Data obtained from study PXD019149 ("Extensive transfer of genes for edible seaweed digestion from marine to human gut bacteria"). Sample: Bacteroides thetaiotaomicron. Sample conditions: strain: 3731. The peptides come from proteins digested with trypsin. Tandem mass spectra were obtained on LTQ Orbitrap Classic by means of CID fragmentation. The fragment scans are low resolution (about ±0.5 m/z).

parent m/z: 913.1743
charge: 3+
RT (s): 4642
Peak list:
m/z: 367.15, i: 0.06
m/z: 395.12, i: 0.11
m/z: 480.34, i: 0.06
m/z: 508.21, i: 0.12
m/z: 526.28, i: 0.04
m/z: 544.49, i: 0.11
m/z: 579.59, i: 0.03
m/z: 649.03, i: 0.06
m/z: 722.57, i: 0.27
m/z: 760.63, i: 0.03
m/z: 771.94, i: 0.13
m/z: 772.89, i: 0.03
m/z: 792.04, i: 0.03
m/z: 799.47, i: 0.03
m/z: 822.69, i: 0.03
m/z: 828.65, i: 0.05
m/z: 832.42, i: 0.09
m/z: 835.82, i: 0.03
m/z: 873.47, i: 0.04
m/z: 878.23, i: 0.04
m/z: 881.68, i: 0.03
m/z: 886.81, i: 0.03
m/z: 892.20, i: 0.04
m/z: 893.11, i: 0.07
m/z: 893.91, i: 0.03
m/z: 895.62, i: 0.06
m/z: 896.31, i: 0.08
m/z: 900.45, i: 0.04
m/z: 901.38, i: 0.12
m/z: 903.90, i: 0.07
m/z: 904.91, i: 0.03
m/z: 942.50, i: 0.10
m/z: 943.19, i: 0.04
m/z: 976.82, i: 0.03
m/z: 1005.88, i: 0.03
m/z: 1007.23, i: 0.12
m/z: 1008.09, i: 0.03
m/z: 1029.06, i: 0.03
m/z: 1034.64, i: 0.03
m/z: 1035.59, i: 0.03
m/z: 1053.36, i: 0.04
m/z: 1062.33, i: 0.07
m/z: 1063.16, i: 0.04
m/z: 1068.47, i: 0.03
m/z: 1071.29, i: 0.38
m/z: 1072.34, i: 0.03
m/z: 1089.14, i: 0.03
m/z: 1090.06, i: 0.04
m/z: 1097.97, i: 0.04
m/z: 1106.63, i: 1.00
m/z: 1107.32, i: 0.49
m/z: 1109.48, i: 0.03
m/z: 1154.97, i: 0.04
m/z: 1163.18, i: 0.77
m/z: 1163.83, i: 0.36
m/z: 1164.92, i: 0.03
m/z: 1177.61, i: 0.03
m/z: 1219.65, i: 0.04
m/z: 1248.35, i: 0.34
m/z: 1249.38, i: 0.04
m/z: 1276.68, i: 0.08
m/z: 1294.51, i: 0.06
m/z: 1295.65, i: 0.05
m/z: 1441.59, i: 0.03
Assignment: EIGLIAQEVELVFPNLVLTDPDGKK (very strong)
Elemental formula: C125H205N29O39 | Explained intensity: 60% | Backbone bonds with an ion: 14 of 24 | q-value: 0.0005 | Measured neutral mass: 2736.501 Da | Order not fixed by the main ion series: E1-I2, P14-V17, L18-D20, P21-K25
What each peak is: 395.12 b4-H2O | 508.21 b5-H2O | 544.49 y5 | 649.03 y12++ | 722.57 y13++ | 771.94 y14++ | 828.65 y15++ | 832.42 y23+++ | 873.47 y8 | 893.11 y16++ | 942.50 y17++ | 1007.23 y18++ | 1071.29 y19++ | 1106.63 y20++ | 1163.18 y21++ | 1177.61 b11-H2O | 1219.65 y22++ | 1248.35 y23++ | 1276.68 b12-H2O